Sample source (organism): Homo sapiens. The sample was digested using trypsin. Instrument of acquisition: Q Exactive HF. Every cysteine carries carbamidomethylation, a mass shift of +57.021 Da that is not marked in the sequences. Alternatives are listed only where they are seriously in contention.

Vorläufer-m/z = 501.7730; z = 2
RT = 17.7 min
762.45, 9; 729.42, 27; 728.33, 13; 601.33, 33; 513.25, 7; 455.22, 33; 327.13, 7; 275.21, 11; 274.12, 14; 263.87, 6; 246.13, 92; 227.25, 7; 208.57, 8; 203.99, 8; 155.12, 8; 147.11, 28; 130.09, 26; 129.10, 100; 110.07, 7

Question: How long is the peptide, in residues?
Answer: It contains 8 residues.

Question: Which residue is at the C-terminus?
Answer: That is lysine (K).

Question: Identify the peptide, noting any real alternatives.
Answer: CIKPNDKK - 0.99

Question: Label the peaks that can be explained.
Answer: 147.11 -> y1, 275.21 -> y2, 601.33 -> y5, 729.42 -> y6, 274.12 -> b2, 728.33 -> b6, 129.10 -> y1-H2O, 130.09 -> y1-NH3, 246.13 -> a2, 327.13 -> internal PND, 455.22 -> internal KPND

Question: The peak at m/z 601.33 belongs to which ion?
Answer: The peak at m/z 601.33 is assigned to y5, which represents the last 5 residues (PNDKK), charge 1+.

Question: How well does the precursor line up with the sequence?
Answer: Against the calculated m/z of 501.7737, the error is -1.3 ppm.

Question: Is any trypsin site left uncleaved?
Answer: It contains 1, located after K7.